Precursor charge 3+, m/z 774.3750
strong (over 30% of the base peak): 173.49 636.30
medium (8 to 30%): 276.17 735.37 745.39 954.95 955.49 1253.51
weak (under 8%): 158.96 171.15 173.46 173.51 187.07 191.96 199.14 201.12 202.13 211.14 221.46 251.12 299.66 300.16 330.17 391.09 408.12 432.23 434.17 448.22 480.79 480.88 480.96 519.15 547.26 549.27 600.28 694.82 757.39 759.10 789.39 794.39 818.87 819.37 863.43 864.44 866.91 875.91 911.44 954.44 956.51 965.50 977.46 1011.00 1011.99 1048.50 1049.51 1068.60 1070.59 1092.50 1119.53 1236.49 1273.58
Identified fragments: 171.15 -> a2+ | 199.14 -> b2+ | 276.17 -> y2+ | 391.09 -> int. C[+58.0055]DN | 448.22 -> y4+ | 519.15 -> int. C[+58.0055]DNQ | 549.27 -> y5+ | 636.30 -> y6+ | 735.37 -> y7+ | 745.39 -> b8+ | 863.43 -> y8+ | 977.46 -> y9+ | 1068.60 -> b11+ | 1092.50 -> y10+ | 1236.49 -> y11-NH3+ | 1253.51 -> y11+
Candidates, best first:
- VVIGGFGDPLIC[+58.0055]DNQVSTGDTR: 0.99
Error: +1.1 ppm; Share of listed intensity explained: 36%; Bond coverage: 11 of 21; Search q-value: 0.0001; Observed mass: 2320.103 Da; Order not fixed by the main ion series: I3-D8, P9-I11, G19-D20, T21-R22

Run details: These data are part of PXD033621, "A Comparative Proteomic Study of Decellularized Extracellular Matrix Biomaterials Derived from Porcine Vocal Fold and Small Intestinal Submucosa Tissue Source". Biological source: Sus scrofa. Sample details: material: vocal fold; treatment: native (not decellularized). Proteins were cut into peptides with trypsin. Measured on Orbitrap Fusion.